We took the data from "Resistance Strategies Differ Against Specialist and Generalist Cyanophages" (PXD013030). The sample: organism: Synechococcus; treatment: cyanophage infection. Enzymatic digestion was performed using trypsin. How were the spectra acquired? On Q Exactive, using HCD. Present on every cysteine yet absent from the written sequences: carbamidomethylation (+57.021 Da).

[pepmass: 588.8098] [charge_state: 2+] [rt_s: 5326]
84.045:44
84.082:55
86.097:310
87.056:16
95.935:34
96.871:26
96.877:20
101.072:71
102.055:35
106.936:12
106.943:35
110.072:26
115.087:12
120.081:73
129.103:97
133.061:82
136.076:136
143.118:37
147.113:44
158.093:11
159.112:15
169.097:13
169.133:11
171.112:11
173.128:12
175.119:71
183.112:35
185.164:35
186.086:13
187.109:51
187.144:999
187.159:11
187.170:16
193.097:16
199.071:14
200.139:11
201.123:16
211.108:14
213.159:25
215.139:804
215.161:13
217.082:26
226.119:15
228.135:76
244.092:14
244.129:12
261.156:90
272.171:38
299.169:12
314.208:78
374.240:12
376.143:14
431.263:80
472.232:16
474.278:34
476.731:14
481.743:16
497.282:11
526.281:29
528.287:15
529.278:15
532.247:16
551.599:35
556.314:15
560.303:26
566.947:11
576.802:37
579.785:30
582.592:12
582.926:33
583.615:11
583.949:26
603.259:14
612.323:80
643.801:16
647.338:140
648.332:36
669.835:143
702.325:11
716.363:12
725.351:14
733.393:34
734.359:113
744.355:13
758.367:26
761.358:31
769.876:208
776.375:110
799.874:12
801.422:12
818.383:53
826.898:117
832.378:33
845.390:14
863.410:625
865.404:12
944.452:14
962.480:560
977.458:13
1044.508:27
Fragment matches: {"y1 +K": 147.113, "y2 +N": 261.156, "y3 +L": 374.240, "y4 +G": 431.263, "y5 +E": 560.303, "y6 +S": 647.338, "y7 +E": 776.375, "y8 +S": 863.410, "y9 +V": 962.480, "y9++": 481.743, "b2 +TL": 215.139, "b3 +V": 314.208, "y1-H2O": 129.103, "y2-NH3": 244.129, "y7-H2O": 758.367, "y10-H2O++": 529.278, "a2": 187.144, "GL-CO internal": 143.118, "VS-CO internal": 159.112, "VS-H2O internal": 169.097, "GL internal": 171.112, "LV-CO internal": 185.164, "VS internal": 187.109, "SE-H2O internal": 199.071, "LN-CO internal": 200.139, "LV internal": 213.159, "SE internal": 217.082, "LN internal": 228.135, "imm(E-H2O)": 84.045, "imm(K-NH3)": 84.082, "imm(L/I)": 86.097, "imm(N)": 87.056, "imm(E)": 102.055}
Proposed sequence: TLVSESEGLNK
How sure: almost certain, 99%
Mods: none; Molecular formula: C49H85N13O20; Calculated mass: 1175.6034 Da; Error: +1.4 ppm; Matched intensity: 67%; Bond coverage: 9 of 10; Residues the ladder does not order: T1-L2